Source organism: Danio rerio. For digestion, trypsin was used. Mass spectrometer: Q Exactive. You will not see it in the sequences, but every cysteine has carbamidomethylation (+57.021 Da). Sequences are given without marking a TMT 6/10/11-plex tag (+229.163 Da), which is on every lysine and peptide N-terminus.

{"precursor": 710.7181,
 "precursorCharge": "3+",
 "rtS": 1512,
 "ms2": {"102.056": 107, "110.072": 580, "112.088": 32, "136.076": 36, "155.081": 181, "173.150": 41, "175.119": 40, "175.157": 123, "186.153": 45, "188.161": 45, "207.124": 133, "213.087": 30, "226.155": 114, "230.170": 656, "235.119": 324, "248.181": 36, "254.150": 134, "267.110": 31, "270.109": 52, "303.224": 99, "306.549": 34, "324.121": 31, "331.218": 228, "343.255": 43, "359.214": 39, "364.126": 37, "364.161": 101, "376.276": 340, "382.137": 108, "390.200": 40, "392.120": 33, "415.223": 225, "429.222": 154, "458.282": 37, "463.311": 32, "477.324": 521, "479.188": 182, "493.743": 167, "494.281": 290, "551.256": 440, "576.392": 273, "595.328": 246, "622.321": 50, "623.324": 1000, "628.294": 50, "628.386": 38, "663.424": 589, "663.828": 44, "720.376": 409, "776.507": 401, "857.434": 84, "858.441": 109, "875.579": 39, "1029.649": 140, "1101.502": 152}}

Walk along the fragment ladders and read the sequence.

The precursor m/z of 710.7181 at charge 3+ translates to a neutral mass of 2129.132 Da.

From a start of water plus a proton (19.018), the y ions read from the C-terminal end:
y1 376.276: +357.258 = K(+229.16)
y2 477.324: +101.048 = T
y3 576.392: +99.068 = V
y4 663.424: +87.032 = S
y5 776.507: +113.083 = L/I
y6 875.579: +99.072 = V
y8 1029.649: +154.070 = a gap consistent with G + P
From the last y ion up to MH+: 1100.49 = a gap (residues unknown)

Reading the b ions from the N-terminus, with a proton (1.007) as the start:
b1 331.218: +330.211 = T with the terminal +229.16
b2 494.281: +163.063 = Y
b3 623.324: +129.043 = E
b4 720.376: +97.052 = P
b5 857.434: +137.058 = H
b7 1101.502: +244.068 = a gap consistent with D + E

That gives TYEPH<gap 244.068><gap 154.070>VLSVTK; these steps do not settle the rest. Leu and Ile weigh the same, so both are written L.

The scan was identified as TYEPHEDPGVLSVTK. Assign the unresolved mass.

The gap of 244.068 is ED, calculated 244.070.
The gap of 154.070 is PG, calculated 154.074.
Peptide mass: 2129.141 Da (calculated).

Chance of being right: 0.99
Identified fragments: y1 376.276, y2 477.324, y3 576.392, y4 663.424, y5 776.507, y6 875.579, y8 1029.649, b1 331.218, b2 494.281, b3 623.324, b4 720.376, b5 857.434, b5^2 429.222, b6^2 493.743, b7 1101.502, b7^2 551.256, b9^2 628.294, a1 303.224, a3 595.328, int. PG 155.081, int. PH-28 207.124, int. DP 213.087, int. PH 235.119, int. PGV 254.150, int. HE 267.110, int. DPG 270.109, int. HED-18 364.126, int. EPH 364.161, int. HED 382.137, int. PHED 479.188, imm(E) 102.056, imm(H) 110.072, imm(Y) 136.076, intact tag 230.170